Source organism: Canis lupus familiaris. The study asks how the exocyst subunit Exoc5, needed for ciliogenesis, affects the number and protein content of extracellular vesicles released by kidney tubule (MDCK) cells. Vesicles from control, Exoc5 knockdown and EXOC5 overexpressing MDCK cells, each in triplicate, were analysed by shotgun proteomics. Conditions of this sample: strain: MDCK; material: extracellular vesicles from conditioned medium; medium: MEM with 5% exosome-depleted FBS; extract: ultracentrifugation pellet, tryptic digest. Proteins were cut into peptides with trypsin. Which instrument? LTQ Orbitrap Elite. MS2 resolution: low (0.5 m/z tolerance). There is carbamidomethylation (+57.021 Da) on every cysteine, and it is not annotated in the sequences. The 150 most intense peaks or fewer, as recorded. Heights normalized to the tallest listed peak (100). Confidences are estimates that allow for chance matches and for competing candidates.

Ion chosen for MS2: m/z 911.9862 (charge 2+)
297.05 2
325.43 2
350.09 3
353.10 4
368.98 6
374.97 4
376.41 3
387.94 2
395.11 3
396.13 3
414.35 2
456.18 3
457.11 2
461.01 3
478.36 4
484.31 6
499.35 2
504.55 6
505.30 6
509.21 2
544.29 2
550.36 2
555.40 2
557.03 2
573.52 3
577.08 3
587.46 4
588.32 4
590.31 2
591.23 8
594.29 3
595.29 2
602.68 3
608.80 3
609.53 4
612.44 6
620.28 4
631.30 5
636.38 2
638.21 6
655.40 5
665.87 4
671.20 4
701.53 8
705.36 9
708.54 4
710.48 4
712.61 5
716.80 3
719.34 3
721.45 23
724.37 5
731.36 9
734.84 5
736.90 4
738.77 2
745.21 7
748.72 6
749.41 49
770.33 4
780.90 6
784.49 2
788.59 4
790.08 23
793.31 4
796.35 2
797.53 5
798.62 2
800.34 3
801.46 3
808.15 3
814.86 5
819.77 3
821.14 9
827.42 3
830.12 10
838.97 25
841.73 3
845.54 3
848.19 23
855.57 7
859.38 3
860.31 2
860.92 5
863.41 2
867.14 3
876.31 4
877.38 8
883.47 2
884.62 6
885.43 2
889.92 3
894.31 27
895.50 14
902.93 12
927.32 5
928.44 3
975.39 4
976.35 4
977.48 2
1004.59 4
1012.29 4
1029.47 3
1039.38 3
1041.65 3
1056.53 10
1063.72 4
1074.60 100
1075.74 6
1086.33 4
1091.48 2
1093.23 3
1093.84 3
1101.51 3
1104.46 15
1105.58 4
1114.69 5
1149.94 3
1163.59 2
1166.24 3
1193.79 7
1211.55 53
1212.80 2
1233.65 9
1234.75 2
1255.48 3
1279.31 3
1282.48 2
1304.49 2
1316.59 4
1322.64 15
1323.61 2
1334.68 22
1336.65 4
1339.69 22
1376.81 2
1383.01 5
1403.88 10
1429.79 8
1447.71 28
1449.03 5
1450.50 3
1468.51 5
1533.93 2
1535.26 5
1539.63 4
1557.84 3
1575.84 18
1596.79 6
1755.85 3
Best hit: LIQEQHPEEETIKTK [0.99]
Calculated mass: 1821.9472 Da; Precursor mass error: +5.8 ppm; Intensity explained: 50%; Bonds covered: 10 of 14; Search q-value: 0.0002; Residues the ladder does not order: Q3-E4, P7-E9
Peak identities: 1074.60 [y9]; 1211.55 [y10]; 749.41 [b6]; 1447.71 [b12]; 838.97 [b14^2]; 721.45 [a6]; 790.08 [y13-18^2]; 1334.68 [b11]; 1339.69 [y11]; 1575.84 [b13]; 1322.64 [y11-17]; 1104.46 [b9]; 902.93 [precursor-18^2]; 830.12 [b14-18^2]; 1056.53 [y9-18]; 731.36 [b6-18]; 1233.65 [b10]; 1429.79 [b12-18]; 1075.74 [y9 iso1]; 1596.79 [y13]; 484.31 [b4]; 612.44 [b5]; 1105.58 [b9 iso1]; 1316.59 [b11-18]; 594.29 [b5-18]; 1557.84 [b13-18]; 376.41 [y3]; 719.34 [y6]; 1234.75 [b10 iso1]; 1323.61 [y11-17 iso1]; 590.31 [y5]